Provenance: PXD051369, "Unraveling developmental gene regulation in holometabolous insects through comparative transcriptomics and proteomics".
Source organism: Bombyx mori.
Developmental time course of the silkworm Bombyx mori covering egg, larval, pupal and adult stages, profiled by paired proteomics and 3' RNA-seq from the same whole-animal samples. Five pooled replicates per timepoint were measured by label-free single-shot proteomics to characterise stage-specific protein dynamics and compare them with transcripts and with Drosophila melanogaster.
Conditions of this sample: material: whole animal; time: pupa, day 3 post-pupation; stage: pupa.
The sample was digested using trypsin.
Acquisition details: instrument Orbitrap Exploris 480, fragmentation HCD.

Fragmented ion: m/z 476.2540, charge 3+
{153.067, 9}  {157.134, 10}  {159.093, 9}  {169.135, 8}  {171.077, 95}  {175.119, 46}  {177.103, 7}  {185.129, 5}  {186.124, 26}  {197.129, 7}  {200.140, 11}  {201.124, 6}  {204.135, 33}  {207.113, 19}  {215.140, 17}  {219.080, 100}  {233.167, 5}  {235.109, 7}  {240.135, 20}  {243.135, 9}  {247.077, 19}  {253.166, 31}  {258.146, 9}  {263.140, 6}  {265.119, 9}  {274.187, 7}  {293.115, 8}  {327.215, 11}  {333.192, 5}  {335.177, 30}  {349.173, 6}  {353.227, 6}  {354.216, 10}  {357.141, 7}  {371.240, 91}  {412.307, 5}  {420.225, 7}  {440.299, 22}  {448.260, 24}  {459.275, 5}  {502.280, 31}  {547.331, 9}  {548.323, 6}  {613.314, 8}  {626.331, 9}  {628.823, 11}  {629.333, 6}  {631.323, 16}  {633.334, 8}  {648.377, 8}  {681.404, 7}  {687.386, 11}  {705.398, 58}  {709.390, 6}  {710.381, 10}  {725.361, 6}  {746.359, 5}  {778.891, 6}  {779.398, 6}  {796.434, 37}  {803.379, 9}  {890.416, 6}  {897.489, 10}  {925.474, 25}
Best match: [Carbamidomethyl]-IRLPSGDEMPVR
Estimated probability: 0.85
Close rivals: nothing close
Formula: C60H103N19O19S | Calculated monoisotopic mass: 1425.7398 Da | Precursor error: +0.2 ppm | Intensity explained: 36%
Peak annotations: 371.24 (y3); 175.12 (y1); 796.43 (b7); 502.28 (y4); 186.12 (y3++); 925.47 (b8); 440.30 (b3); 631.32 (y5); 327.22 (b2); 628.82 (y11++); 354.22 (y3-NH3); 803.38 (y7); 243.14 (y4-NH3++); 613.31 (y5-H2O); 357.14 (internal-PSGD); 274.19 (y2); 681.40 (b6); 890.42 (y8); 779.40 (b7-NH3); 746.36 (y6); 412.31 (a3)